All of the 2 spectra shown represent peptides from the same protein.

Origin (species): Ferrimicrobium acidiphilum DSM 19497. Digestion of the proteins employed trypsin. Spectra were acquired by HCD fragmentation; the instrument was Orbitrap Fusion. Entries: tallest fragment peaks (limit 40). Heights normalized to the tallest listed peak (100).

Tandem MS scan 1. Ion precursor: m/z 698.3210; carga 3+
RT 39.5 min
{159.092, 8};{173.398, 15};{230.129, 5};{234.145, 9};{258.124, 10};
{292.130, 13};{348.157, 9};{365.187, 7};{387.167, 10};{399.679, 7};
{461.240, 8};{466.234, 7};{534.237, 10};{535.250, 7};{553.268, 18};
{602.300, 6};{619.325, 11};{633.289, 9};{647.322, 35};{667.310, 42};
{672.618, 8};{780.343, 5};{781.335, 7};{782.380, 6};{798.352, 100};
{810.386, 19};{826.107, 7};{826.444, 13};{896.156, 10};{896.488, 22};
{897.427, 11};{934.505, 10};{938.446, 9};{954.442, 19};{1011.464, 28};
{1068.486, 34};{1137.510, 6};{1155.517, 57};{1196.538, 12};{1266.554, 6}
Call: WAEFLYQSGGGVMNSTMSK
Conf.: 99%
Other candidates: n/a
Assigned peaks: 159.092 -> imm. W, 230.129 -> a2, 234.145 -> y2, 258.124 -> b2, 292.130 -> int(YQ), 348.157 -> y3-NH3, 365.187 -> y3, 387.167 -> b3, 399.679 -> y7^2+, 461.240 -> int(AEFL), 466.234 -> y4, 534.237 -> b4, 553.268 -> y5, 619.325 -> a5, 633.289 -> y13-H2O^2+, 647.322 -> b5, 667.310 -> y6, 780.343 -> y7-H2O, 798.352 -> y7, 810.386 -> b6, 897.427 -> y8, 938.446 -> b7, 954.442 -> y9, 1011.464 -> y10, 1068.486 -> y11, 1137.510 -> y12-H2O, 1155.517 -> y12, 1196.538 -> b11, 1266.554 -> y13-NH3

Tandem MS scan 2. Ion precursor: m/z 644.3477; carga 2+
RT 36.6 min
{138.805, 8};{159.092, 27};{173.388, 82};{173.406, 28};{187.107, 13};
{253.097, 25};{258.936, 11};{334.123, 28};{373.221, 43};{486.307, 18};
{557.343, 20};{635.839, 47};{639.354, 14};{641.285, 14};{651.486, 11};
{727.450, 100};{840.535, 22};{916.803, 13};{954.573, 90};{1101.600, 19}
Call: WM(+15.99)NLGLALPTR
Conf.: 99%
Other candidates: n/a
Assigned peaks: 159.092 -> imm. W, 334.123 -> b2, 373.221 -> y3, 486.307 -> y4, 557.343 -> y5, 635.839 -> parent-NH3^2+, 727.450 -> y7, 840.535 -> y8, 954.573 -> y9

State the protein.
Multiple sugar-binding protein (msmE, A0A0D8FU92).

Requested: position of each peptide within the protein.
WAEFLYQSGGGVMNSTMSK (171-189), WMNLGLALPTR (304-314).

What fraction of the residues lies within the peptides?
30 of 389 amino acid residues (8%).